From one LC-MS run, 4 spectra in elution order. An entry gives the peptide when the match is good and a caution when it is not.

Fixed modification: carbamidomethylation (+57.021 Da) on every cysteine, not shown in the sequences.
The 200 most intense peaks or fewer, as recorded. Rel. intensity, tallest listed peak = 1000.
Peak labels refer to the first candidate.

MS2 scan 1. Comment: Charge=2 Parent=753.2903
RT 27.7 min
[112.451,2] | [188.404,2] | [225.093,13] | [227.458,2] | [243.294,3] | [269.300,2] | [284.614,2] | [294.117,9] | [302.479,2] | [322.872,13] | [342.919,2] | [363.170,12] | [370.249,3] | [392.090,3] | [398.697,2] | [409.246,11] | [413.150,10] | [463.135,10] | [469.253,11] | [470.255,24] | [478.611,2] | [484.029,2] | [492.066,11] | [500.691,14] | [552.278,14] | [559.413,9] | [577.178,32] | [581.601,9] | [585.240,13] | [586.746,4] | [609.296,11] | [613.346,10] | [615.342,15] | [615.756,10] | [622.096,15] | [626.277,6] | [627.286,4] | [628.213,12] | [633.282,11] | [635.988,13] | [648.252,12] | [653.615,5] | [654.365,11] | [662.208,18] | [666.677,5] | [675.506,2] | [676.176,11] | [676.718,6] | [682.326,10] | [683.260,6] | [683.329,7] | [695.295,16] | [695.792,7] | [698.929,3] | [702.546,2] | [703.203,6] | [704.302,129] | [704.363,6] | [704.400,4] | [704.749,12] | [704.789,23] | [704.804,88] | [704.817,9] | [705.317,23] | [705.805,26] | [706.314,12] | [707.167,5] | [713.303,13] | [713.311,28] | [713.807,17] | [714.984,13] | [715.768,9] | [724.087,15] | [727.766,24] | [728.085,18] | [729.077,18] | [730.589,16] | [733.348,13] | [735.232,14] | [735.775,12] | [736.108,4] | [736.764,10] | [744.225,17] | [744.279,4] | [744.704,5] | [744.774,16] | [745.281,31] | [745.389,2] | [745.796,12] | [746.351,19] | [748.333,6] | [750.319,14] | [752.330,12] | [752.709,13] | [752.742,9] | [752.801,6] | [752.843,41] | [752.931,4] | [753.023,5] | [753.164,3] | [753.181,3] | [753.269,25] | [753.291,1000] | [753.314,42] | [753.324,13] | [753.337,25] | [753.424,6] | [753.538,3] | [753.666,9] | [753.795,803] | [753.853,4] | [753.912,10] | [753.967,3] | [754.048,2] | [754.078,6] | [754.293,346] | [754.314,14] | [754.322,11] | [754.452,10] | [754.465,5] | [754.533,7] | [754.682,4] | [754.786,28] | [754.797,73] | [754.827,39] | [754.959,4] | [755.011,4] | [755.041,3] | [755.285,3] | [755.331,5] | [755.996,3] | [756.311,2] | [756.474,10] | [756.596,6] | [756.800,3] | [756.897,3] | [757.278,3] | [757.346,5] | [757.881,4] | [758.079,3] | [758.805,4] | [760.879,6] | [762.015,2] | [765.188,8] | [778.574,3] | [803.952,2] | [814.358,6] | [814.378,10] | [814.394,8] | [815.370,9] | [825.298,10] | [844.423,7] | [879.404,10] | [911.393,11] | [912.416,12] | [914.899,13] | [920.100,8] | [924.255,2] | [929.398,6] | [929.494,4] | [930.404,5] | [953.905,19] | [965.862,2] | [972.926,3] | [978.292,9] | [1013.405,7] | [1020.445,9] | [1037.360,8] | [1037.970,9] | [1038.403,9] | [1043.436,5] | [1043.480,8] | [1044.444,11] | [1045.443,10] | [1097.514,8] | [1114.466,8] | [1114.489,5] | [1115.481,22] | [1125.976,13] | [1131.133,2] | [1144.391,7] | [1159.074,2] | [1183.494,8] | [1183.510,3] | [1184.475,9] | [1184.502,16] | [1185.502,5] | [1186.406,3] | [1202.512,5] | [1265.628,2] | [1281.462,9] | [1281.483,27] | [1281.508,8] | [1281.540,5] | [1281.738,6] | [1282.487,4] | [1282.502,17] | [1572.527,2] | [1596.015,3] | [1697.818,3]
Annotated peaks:
- 469.253: y3
- 814.378: y6
- 929.398: y7
- 1043.436: y8
- 1114.489: y9
- 1281.483: y10
- 392.090: b3
- 463.135: b4
- 577.178: b5
- 911.393: y7-H2O
- 1183.494: y10-H3PO4
- 294.117: b3-H3PO4
- 704.302: parent-H3PO4^2+
- 744.279: parent-H2O^2+
- 744.774: parent-NH3^2+
- 753.291: parent^2+
- 930.404: y7 isotope
What it could be:
* SHS[Phospho]ANDSEEFFR (95%)

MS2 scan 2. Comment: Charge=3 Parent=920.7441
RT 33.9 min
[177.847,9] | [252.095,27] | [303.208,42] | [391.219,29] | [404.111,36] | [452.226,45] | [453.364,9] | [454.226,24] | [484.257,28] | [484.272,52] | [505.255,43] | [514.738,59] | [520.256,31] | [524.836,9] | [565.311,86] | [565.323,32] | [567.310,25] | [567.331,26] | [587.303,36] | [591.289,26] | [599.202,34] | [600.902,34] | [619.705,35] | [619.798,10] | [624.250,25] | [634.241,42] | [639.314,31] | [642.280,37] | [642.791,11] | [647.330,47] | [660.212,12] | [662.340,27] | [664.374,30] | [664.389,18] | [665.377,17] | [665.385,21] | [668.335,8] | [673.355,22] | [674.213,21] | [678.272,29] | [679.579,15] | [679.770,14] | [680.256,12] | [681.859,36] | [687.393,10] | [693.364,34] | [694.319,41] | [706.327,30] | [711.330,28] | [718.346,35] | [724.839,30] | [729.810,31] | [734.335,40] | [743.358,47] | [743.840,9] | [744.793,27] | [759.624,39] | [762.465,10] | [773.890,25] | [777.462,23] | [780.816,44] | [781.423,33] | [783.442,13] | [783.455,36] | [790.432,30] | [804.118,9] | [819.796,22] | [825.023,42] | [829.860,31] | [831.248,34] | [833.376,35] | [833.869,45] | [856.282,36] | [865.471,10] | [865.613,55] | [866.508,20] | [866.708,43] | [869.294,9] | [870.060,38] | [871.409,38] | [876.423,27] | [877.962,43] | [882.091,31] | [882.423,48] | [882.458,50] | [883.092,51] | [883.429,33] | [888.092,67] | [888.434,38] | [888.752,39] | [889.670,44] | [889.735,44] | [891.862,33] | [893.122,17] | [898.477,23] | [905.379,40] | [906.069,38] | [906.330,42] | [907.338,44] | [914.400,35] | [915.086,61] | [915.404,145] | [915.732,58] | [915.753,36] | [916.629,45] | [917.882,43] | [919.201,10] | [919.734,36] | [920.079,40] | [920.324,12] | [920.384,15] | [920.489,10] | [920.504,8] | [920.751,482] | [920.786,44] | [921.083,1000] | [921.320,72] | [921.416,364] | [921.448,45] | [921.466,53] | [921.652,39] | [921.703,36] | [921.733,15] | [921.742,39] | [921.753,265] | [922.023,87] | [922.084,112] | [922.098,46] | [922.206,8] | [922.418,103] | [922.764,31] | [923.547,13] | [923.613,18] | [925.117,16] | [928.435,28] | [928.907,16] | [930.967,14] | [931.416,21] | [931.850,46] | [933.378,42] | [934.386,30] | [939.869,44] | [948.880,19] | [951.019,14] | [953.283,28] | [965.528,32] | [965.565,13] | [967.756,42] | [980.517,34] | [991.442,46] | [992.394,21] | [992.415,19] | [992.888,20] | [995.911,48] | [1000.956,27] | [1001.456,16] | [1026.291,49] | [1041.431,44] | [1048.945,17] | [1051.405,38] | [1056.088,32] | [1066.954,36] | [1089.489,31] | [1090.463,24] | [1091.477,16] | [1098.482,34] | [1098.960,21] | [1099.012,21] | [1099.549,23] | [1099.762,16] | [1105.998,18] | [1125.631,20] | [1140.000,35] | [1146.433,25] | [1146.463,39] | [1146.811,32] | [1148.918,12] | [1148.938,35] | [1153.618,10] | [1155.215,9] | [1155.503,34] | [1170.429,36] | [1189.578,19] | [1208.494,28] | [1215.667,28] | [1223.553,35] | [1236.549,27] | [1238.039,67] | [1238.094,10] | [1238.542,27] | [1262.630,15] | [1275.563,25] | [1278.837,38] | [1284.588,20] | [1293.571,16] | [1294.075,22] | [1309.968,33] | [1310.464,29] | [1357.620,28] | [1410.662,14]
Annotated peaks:
- 452.226: y3
- 565.311: y4
- 664.374: y5
- 777.462: y6
- 1275.563: y10
- 933.378: y15^2+
- 1090.463: y18^2+
- 1238.039: y21^2+
- 484.257: b4
- 668.335: b6
- 781.423: b7
- 391.219: b7^2+
- 505.255: b9^2+
- 992.394: b17^2+
- 1048.945: b18^2+
- 1098.482: b19^2+
- 1236.549: b21^2+
- 1293.571: b22^2+
- 734.335: b13-H2O^2+
- 888.092: parent-H3PO4^3+
- 915.086: parent-NH3^3+
- 920.751: parent^3+
- 665.377: y5 isotope
- 888.434: parent-H3PO4^3+ isotope
- 921.083: parent^3+ isotope
- 921.416: parent^3+ 2nd isotope
- 992.888: b17^2+ isotope
- 1238.542: y21^2+ isotope
- 1294.075: b22^2+ isotope
What it could be:
* ERPTPSLNNNCTTSEDS[Phospho]LVLYNR (30%)
* ERPTPSLNNNCT[Phospho]TSEDSLVLYNR (20%)
* ERPTPSLNNNCTTS[Phospho]EDSLVLYNR (20%)
* ERPTPSLNNNCTT[Phospho]SEDSLVLYNR (15%)
Too few site-determining ions to place the modification firmly.

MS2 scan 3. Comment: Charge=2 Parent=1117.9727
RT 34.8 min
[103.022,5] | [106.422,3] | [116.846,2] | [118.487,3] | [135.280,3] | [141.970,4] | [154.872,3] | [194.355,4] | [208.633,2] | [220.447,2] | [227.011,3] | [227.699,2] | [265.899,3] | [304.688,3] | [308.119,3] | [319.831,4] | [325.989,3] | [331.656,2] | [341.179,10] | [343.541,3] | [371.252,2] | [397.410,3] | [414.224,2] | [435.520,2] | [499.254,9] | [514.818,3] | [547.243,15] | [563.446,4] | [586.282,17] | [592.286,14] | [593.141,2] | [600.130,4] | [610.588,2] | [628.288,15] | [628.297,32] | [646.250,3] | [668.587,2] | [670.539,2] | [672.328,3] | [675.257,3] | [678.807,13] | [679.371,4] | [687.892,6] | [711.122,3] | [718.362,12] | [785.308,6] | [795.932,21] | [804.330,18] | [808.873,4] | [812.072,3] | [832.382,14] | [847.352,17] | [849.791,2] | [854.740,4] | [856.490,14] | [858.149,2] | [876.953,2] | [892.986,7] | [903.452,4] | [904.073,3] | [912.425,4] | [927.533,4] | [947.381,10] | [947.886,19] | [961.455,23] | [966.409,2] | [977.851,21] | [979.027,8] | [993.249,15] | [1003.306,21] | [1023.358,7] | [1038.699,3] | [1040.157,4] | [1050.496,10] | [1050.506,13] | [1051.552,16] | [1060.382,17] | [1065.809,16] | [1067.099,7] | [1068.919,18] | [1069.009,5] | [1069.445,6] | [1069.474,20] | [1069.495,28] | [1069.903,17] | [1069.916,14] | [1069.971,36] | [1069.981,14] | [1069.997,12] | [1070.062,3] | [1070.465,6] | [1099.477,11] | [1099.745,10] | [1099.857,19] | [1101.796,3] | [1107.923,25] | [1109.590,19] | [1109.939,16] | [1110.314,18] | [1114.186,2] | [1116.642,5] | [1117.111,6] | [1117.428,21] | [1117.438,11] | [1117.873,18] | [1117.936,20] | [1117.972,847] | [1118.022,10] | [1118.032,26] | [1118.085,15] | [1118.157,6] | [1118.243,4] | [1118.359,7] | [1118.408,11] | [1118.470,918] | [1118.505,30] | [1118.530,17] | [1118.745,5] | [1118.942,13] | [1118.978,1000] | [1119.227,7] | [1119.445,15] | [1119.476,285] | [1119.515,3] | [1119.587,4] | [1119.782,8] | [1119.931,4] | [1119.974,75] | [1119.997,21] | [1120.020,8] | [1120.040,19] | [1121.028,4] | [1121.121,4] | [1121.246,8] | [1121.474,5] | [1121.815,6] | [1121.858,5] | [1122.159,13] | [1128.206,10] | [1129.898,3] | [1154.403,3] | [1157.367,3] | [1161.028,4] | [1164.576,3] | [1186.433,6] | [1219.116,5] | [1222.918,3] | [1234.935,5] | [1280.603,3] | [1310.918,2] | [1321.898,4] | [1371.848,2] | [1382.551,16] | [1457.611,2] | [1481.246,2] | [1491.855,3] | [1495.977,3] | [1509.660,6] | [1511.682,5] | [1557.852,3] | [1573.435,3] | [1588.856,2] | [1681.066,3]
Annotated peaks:
- 675.257: y5
- 804.330: y13^2+
- 947.886: y16^2+
- 499.254: b6
- 628.297: b7
- 1117.972: parent^2+
What it could be:
* GPVSGTEPEPVYSMEAADY[Phospho]R (45%)
* GPVSGTEPEPVYS[Phospho]MEAADYR (40%)
* GPVSGTEPEPVY[Phospho]SMEAADYR (5%)
Too few site-determining ions to place the modification firmly.

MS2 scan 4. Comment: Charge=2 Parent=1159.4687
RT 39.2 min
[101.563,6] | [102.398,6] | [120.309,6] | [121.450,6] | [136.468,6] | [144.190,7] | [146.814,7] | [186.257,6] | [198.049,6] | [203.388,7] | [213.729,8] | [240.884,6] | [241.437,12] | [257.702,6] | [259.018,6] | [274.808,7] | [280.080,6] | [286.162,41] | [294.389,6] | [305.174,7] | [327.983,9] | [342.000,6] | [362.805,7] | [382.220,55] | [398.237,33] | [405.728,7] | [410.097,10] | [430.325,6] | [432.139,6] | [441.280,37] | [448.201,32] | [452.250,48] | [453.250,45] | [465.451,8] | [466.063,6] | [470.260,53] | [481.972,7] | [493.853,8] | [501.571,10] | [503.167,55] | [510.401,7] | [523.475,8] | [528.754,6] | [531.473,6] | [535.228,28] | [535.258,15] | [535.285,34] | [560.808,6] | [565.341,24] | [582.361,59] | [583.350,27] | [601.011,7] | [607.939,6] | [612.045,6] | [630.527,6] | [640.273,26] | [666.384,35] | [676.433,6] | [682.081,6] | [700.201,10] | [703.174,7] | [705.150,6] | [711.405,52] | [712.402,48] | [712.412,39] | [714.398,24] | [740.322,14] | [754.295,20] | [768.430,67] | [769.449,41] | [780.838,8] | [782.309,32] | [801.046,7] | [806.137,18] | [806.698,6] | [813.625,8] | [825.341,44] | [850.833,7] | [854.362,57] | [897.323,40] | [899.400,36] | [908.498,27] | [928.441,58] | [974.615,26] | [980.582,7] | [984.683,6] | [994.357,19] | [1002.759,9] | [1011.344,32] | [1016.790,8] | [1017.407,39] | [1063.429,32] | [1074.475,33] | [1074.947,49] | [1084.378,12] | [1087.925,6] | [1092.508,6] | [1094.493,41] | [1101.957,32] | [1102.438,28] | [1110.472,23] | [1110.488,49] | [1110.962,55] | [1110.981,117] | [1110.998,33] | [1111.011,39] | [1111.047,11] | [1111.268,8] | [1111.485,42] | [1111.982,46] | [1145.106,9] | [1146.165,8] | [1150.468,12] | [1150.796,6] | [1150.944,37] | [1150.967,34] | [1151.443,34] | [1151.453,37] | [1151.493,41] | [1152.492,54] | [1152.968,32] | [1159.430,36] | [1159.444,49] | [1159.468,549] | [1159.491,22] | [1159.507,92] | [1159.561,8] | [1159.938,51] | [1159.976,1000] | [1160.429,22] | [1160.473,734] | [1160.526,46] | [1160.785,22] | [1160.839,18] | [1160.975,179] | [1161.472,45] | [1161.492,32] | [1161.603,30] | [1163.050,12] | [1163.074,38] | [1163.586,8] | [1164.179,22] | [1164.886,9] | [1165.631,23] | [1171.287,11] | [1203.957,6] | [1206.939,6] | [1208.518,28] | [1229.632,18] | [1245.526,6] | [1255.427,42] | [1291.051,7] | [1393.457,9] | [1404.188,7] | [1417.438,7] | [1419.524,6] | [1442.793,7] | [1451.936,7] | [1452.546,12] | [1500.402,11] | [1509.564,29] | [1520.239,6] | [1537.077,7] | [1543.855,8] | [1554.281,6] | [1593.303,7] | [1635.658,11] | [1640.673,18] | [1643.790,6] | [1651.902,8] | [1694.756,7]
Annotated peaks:
- 448.201: y4
- 535.228: y5
- 1011.344: y9
- 1017.407: y19^2+
- 1102.438: y21^2+
- 398.237: b4
- 582.361: b6
- 711.405: b7
- 768.430: b8
- 1208.518: b12
- 1452.546: y14-H3PO4
- 1509.564: y15-H3PO4
- 452.250: b5-NH3
- 565.341: b6-NH3
- 908.498: b10-H2O
- 1635.658: b16-NH3
- 1110.488: parent-H3PO4^2+
- 1150.468: parent-H2O^2+
- 1150.967: parent-NH3^2+
- 1159.468: parent^2+
- 712.402: b7 isotope
- 712.412: b7 isotope
- 1110.981: parent-H3PO4^2+ isotope
- 1110.998: parent-H3PO4^2+ isotope
What it could be:
* NGILAIEGTGS[Phospho]DVDDDMSGDEK (50%)
* NGILAIEGT[Phospho]GSDVDDDMSGDEK (35%)
Too few site-determining ions to place the modification firmly.

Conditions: The specimen is from Homo sapiens. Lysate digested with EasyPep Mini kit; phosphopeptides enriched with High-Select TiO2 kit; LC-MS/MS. Sample conditions: strain: HEK293T; material: cell lysate; extract: TiO2 phosphopeptide enrichment; genotype: GFP only (control). The digestion used trypsin.